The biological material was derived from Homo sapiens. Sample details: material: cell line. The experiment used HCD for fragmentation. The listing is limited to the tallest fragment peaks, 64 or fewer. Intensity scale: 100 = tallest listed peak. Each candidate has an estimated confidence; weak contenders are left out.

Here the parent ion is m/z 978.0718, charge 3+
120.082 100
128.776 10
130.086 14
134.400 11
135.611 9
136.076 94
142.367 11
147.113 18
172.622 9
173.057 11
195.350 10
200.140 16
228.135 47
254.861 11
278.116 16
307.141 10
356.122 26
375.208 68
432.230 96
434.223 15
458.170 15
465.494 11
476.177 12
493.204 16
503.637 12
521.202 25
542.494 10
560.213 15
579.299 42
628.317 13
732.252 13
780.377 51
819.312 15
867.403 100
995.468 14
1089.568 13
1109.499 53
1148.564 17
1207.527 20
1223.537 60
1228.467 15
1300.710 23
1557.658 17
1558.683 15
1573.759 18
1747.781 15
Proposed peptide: DGSNFGGGGSYNDFGNYNNQSSNFGPMK 90%
Mods: none
Formula: C124H170N36O46S
Precursor mass error: +4.9 ppm
Cleavages seen: 12 of 27
Marked peaks: 147.113 [y1]; 375.208 [y3]; 432.230 [y4]; 579.299 [y5]; 780.377 [y7]; 867.403 [y8]; 995.468 [y9]; 1109.499 [y10]; 1223.537 [y11]; 173.057 [b2]; 521.202 [b5]; 1228.467 [b13]; 130.086 [y1-NH3]; 356.122 [b4-H2O]; 560.213 [b6-H2O]; 732.252 [b9-NH3]; 493.204 [a5]; 278.116 [internal YN]; 120.082 [imm(F)]; 136.076 [imm(Y)]